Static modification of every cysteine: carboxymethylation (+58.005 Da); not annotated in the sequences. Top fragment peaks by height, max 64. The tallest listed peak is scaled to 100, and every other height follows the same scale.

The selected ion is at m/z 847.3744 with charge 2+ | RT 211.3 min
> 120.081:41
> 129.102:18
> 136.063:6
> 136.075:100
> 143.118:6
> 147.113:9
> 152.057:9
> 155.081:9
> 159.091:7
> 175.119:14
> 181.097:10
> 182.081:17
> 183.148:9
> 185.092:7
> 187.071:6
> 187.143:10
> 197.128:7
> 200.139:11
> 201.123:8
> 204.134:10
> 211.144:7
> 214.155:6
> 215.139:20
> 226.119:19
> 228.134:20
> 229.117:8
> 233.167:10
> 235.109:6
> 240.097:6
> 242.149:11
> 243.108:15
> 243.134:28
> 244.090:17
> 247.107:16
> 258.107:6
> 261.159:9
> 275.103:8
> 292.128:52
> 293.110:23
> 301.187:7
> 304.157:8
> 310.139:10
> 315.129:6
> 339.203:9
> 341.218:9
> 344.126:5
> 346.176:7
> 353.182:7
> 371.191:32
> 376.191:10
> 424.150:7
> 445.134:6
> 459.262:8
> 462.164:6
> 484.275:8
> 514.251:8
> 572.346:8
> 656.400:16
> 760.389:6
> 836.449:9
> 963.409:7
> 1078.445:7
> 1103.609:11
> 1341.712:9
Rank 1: LEQLFEM[+15.9949]ADQYQY (0.99)
Modifications: oxidation on M7; Theoretical neutral mass: 1692.7341 Da; Bonds covered: 6 of 12; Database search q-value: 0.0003; Protein match: 2',3'-cyclic-nucleotide 3'-phosphodiesterase (CNP, A0A8I3X301); Residues whose order the peaks leave open: L1-E2, F5-E6, M7-Y11
Annotated peaks: 120.081 = immonium F; 136.075 = immonium Y; 182.081 = y1+; 215.139 = a2+; 243.134 = b2+; 292.128 = y2-H2O+; 293.110 = y2-NH3+; 310.139 = y2+; 315.129 = internal-ADQ; 353.182 = b3-H2O+; 371.191 = b3+; 424.150 = internal-FEM[+15.9949]; 462.164 = internal-M[+15.9949]ADQ; 484.275 = b4+; 760.389 = b6+

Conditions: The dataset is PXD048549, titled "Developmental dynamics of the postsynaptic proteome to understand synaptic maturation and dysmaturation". Species in the dataset: Callithrix jacchus and Mus musculus. Sample conditions: health: normal; time: adult; extract: postsynaptic density fraction. Protease: trypsin. Tandem mass spectra were obtained on Q Exactive HF-X by means of HCD fragmentation.